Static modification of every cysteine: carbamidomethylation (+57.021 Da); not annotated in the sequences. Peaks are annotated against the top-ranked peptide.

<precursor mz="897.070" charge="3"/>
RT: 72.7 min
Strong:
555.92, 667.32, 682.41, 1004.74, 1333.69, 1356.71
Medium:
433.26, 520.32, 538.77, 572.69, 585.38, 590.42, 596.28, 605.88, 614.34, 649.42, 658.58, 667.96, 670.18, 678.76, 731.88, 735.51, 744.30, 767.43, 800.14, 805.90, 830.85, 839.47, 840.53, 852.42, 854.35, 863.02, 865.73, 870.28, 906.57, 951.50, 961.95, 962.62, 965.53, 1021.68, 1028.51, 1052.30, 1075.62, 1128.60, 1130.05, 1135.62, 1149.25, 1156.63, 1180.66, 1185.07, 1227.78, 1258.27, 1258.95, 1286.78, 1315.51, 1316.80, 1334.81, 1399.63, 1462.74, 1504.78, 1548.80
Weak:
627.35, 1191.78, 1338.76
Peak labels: nothing assigned
Match: no confident match
Measured neutral mass: 2688.188 Da

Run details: Source organism: Homo sapiens. Protein digestion was performed with trypsin. Fragmentation by CID; spectra measured on LTQ Orbitrap Elite. Low-resolution MS/MS; allow 0.5 m/z on fragment masses.